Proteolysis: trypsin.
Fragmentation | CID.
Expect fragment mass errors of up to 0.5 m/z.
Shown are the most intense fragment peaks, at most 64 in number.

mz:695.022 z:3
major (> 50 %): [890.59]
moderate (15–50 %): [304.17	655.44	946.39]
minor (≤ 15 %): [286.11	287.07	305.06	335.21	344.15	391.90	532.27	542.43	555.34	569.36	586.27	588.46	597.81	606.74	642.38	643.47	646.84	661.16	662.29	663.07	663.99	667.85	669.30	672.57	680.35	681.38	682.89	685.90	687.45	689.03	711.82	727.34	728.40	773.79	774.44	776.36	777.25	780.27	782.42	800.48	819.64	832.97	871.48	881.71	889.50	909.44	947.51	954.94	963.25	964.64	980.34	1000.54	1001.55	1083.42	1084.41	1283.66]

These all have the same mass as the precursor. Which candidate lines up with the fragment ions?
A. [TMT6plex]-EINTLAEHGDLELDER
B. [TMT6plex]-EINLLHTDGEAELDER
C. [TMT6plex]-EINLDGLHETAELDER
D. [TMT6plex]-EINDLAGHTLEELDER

Selected: A, [TMT6plex]-EINTLAEHGDLELDER. Series b and y, matched ions: 24 for A, 9 for B, 11 for C and 9 for D.

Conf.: 0.99
Identified fragments: y2 at 304.17, y4 at 532.27, y9^2+ at 542.43, b8^2+ or b3-17 at 569.36, y11^2+ at 642.38, b10^2+ at 655.44, b4-18 at 669.30, b4 at 687.45, b11^2+ at 711.82, y6 at 774.44, b12^2+ at 776.36, b5 at 800.48, b13^2+ at 832.97, b6 at 871.48, y7 at 889.50, b14^2+ at 890.59, y8 at 946.39, y8 isotope at 947.51, b15^2+ at 954.94, b7 at 1000.54, b7 isotope at 1001.55, y9 at 1083.42, y9 isotope at 1084.41, y11 at 1283.66